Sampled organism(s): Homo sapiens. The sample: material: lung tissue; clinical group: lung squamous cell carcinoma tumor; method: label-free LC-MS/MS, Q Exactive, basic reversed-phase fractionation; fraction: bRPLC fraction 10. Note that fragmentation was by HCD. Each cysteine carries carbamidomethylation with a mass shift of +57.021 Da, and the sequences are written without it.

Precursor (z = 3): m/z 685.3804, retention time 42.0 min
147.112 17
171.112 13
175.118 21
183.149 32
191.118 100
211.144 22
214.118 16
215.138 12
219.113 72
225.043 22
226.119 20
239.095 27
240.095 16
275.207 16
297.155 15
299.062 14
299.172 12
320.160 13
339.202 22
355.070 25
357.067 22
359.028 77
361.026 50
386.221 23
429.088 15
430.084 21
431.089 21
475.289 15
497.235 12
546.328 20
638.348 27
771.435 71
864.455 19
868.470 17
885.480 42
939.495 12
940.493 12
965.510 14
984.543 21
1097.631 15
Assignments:
y1 147.112
y2 275.207
y4 475.289
y5 546.328
y7 771.435
y7 2+ 386.221
y8 885.480
y9 984.543
y10 1097.631
b2 219.113
b3 320.160
b9-H2O 939.495
a2 191.118
internal GL 171.112
internal PL-CO 183.149
internal PL 211.144
internal VN 214.118
internal PQ 226.119
internal PQA 297.155
internal LQG 299.172
internal PLQ 339.202
internal PQAAE 497.235
internal PLQGLE 638.348
b9-H2O iso1 940.493
First choice: AFTPLQGLEIVNPQAAEKK 99%
Chemical formula: C93H152N24O28
Calculated mass: 2053.1208 Da
Precursor mass error: -0.7 ppm
Explained intensity: 62%
Bonds covered: 10 of 18
Species: Homo sapiens
Measured neutral mass: 2053.119 Da